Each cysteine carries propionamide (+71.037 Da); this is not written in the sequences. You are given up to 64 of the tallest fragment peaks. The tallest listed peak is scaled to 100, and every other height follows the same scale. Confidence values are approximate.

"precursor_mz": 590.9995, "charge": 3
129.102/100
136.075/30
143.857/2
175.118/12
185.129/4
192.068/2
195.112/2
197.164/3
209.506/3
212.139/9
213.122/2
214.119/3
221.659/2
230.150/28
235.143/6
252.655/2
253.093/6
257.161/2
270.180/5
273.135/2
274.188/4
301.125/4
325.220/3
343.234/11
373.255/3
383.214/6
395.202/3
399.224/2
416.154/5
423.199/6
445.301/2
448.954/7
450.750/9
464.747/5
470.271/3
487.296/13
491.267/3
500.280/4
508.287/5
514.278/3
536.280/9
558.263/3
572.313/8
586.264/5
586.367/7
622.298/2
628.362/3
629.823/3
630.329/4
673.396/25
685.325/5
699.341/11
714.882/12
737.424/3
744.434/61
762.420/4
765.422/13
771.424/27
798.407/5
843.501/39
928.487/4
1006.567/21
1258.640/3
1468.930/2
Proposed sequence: TKLGIDHYVASVNVVR - secure, 99%
Monoisotopic mass: 1769.9788 Da | Intensity explained: 65% | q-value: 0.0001 | Source protein: Rho GTPase-activating protein 36 (Arhgap36, B1AUC7) | Location: 389-404 | Protein's organism: Mus musculus | Precursor neutral mass: 1769.977 Da
Ion assignments: imm(Y) at 136.075, y(1) at 175.118, b(2)-H2O at 212.139, b(2)-NH3 at 213.122, internal VN at 214.119, b(2) at 230.150, internal DH at 253.093, y(2)-NH3 at 257.161, y(2) at 274.188, b(3)-H2O at 325.220, b(3) at 343.234, y(3) at 373.255, b(7)++ at 383.214, internal LGID at 399.224, internal DHY at 416.154, internal GIDH at 423.199, b(8)++ at 464.747, y(4)-NH3 at 470.271, y(4) at 487.296, b(9)++ at 514.278, y(10)++ at 572.313, y(5) at 586.367, b(6) at 628.362, y(11)++ at 629.823, y(11)++ isotope at 630.329, y(6) at 673.396, y(13)++ at 714.882, a(7) at 737.424, y(7) at 744.434, y(14)-H2O++ at 762.420, b(7) at 765.422, y(14)++ at 771.424, y(8) at 843.501, b(8) at 928.487, y(9) at 1006.567, y(11) at 1258.640

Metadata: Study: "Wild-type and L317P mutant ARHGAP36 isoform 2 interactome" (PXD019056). Species: Mus musculus. Conditions of this sample: strain: NIH-3T3; material: fibroblast cells; treatment: retroviral transduction of ARHGAP36-LAP; time: 24 hours after transduction; medium: DMEM with 10% calf serum; extract: LAP tandem affinity purification (anti-GFP and S-protein beads), on-bead digest. Proteins were digested with trypsin.